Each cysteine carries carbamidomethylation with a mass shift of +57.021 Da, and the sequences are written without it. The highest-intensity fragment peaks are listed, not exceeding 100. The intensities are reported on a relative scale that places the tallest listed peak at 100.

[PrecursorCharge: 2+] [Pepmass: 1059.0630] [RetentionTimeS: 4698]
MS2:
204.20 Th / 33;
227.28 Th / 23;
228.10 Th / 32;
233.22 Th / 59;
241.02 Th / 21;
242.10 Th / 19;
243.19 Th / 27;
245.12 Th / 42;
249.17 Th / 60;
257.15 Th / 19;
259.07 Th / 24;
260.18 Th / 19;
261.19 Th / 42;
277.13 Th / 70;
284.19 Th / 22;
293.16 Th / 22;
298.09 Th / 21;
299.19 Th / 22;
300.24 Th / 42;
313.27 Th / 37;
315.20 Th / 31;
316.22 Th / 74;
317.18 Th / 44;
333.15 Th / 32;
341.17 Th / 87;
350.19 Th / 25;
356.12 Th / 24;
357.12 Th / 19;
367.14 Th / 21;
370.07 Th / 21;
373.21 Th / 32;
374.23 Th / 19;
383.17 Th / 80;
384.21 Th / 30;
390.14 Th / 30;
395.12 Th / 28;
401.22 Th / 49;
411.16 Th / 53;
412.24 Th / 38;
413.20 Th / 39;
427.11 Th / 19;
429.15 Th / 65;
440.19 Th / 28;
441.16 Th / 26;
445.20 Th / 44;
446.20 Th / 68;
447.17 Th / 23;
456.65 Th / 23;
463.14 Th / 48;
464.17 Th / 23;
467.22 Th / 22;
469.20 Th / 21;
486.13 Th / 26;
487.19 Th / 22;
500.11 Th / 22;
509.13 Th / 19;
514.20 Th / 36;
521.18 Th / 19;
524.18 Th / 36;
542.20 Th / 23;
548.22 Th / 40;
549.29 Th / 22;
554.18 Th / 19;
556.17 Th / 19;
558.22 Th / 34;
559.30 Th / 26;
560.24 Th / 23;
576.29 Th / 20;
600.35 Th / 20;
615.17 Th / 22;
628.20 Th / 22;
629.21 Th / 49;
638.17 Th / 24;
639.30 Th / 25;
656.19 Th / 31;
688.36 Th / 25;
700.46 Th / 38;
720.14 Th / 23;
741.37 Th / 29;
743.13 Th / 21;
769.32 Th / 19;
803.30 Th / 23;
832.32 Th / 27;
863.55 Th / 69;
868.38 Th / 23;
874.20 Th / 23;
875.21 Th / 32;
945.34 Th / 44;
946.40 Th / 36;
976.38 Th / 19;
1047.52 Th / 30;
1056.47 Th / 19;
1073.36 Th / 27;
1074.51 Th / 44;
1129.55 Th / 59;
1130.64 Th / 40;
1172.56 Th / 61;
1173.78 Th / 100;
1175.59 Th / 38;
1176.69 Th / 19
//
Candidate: LYEGIGQAIVQAADEILEGK
Certainty: 0.99
Next best: nothing close
Chemical formula: C94H153N23O32
Calculated monoisotopic mass: 2116.1052 Da
Error: +2.9 ppm
Backbone bonds with an ion: 13 of 19
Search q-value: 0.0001
Protein match: Aspartate ammonia-lyase (ansB, P26899)
Location: 69-88
Measured neutral mass: 2116.111 Da
Order not fixed by the main ion series: L1-Y2, E3-G4, G6-A8, G19-K20
Ion assignments: 204.20 y2, 249.17 a2, 259.07 b2-H2O, 277.13 b2, 333.15 y3, 445.20 b4-H2O, 446.20 y4, 447.17 y4 isotope, 463.14 b4, 558.22 b5-H2O, 559.30 y5, 576.29 b5, 615.17 b6-H2O, 688.36 y6, 803.30 y7, 832.32 b8, 945.34 y9, 1056.47 y10-NH3, 1073.36 y10, 1172.56 y11

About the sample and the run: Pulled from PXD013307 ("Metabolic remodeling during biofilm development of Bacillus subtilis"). organism=Bacillus subtilis subsp. subtilis NCIB 3610 = ATCC 6051 = DSM 10. Sample conditions: strain: NCIB 3610; material: pellicle biofilm cells; time: 28 h. Cleavage enzyme: trypsin. Fragmentation was done with HCD. Fragments were measured at unit resolution, so match them within 0.5 m/z.